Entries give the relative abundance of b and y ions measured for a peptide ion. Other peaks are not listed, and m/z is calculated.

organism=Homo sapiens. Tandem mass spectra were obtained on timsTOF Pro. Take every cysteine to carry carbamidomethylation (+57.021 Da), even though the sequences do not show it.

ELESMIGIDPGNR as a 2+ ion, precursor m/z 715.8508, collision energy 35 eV
243.1339 229 b2 / 443.2361 296 y4 / 459.2086 372 b4 / 558.2631 382 y5 / 590.2490 816 b5 /
671.3471 688 y6 / 728.3686 999 y7 / 760.3546 285 b7 / 841.4526 861 y8 / 972.4931 724 y9 /
1059.5251 612 y10 / 1188.5677 290 y11

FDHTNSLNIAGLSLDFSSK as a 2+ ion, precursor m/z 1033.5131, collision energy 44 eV
234.1448 845 y2 / 321.1768 803 y3 / 468.2453 685 y4 / 501.2092 719 b4 / 583.2722 999 y5 /
615.2521 866 b5 / 702.2842 685 b6 / 783.3883 496 y7 / 815.3682 251 b7 / 896.4724 377 y8 /
929.4112 489 b8 / 953.4938 629 y9 / 1024.5310 377 y10 / 1042.4952 433 b9 / 1113.5323 726 b10 /
1251.6580 363 y12 / 1451.7740 391 y14 / 1565.8170 224 y15

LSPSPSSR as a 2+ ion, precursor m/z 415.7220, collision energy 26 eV
262.1510 181 y2 / 349.1830 249 y3 / 385.2082 15 b4 / 446.2358 999 y4 / 533.2678 946 y5 /
630.3206 846 y6 / 717.3526 289 y7

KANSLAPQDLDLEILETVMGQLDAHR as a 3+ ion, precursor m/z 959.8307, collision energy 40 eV
383.2150 74 y3 / 464.2269 635 y8++ / 498.2419 493 y4 / 514.2984 412 b5 / 564.2849 999 y10++ /
585.3355 580 b6 / 611.3260 149 y5 / 685.3483 547 y12++ / 698.3594 884 b13++ / 754.9014 823 b14++ /
796.4060 385 y7 / 810.4468 371 b8 / 925.4738 290 b9 / 926.4886 641 b17++ / 927.4465 587 y8 /
1026.5149 797 y9 / 1038.5579 74 b10 / 1127.5626 661 y10 / 1147.0782 587 y20++ / 1182.5968 364 y21++ /
1239.1389 405 y22++ / 1256.6052 358 y11 / 1369.6892 533 y12 / 1395.7114 452 b13 / 1482.7733 419 y13 /
1621.8795 776 b15